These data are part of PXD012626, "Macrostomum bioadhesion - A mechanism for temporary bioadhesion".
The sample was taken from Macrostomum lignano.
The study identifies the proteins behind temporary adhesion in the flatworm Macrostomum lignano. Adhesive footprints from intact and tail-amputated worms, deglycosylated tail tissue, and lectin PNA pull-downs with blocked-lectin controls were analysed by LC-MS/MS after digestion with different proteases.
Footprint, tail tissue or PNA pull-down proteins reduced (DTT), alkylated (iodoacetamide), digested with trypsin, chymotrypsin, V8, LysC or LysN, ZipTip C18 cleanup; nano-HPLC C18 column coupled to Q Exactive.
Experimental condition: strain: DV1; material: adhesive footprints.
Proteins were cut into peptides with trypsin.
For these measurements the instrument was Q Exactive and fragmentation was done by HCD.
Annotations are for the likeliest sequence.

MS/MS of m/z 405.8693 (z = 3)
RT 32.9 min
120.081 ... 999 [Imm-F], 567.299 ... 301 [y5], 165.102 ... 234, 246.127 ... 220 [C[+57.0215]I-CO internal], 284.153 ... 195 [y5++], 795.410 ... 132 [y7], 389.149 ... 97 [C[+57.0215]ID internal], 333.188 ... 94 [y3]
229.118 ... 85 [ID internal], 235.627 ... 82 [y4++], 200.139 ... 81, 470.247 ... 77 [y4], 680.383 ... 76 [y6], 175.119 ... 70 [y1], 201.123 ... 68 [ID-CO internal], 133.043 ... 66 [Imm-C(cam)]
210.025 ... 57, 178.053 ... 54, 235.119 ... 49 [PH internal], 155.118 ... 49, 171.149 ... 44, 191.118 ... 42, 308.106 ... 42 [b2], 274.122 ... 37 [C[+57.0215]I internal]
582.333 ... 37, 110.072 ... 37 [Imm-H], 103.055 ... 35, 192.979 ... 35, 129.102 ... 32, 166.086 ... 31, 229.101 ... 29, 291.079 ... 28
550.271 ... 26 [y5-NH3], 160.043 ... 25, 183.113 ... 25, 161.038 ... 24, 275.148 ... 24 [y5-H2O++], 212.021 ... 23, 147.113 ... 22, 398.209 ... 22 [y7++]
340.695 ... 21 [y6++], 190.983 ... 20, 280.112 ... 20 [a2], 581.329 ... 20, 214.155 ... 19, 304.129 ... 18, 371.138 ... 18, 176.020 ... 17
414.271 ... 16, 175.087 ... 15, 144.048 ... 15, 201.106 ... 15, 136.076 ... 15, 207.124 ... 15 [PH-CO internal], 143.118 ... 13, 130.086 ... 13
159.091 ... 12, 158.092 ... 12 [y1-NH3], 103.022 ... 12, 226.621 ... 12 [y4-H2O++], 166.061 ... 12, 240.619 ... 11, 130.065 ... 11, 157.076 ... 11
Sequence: FC[+57.0215]IDLPHSAR
Confidence: secure
Alternative assignments: none close
Modifications: carbamidomethylation on C2 | Chemical formula: C53H82N16O15S | Monoisotopic mass: 1214.5866 Da | Precursor mass error: -0.5 ppm | Matched intensity: 71% | Bonds covered: 7 of 9 | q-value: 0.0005 | Neutral mass: 1214.586 Da | Order not shown by the fragments: F1-C2, S8-A9